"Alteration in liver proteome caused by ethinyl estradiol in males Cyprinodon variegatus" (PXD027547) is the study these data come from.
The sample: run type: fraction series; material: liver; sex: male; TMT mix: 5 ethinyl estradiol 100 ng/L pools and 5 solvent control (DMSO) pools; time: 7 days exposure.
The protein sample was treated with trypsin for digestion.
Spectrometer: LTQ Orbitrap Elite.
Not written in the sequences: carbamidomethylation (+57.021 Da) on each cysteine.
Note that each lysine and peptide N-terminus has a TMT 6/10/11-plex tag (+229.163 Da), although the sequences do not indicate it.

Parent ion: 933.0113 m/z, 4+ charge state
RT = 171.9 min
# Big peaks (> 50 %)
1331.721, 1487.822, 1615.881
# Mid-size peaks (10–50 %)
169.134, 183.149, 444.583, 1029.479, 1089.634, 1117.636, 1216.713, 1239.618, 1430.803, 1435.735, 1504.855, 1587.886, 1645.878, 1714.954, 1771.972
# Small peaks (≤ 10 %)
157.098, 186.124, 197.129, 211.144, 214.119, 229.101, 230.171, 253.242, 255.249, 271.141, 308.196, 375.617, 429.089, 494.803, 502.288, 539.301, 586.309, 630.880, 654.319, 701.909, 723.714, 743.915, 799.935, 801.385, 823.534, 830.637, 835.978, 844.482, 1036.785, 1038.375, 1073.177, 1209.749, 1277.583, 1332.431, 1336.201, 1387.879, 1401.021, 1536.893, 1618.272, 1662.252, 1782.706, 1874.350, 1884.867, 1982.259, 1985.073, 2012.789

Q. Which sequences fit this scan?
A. KYTHEVDVGQVGVNVPIPVPLPMFSFTGSR
How sure: confident, 99%

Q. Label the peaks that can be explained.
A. 1331.72 [b7], 1615.88 [b10], 1487.82 [b9], 1430.80 [b8], 1771.97 [b12], 1239.62 [y11], 1435.74 [y13], 1117.64 [b5], 1645.88 [y15], 1587.89 [a10], 1029.48 [y9], 1216.71 [b6], 1714.95 [b11], 183.15 [internal PI-CO], 444.58 [b7^3+], 169.13 [internal VP-CO], 211.14 [internal PI], 1985.07 [b14], 197.13 [internal VP], 539.30 [b10^3+], 654.32 [y6], 229.10 [internal PM], 494.80 [b4^2+], 799.94 [b10-NH3^2+], 157.10 [internal VG], 308.20 [internal PIP], 801.39 [y7], 214.12 [internal VN], 271.14 [internal GVN], 230.17 [whole tag], 186.12 [internal VN-CO], 823.53 [a3]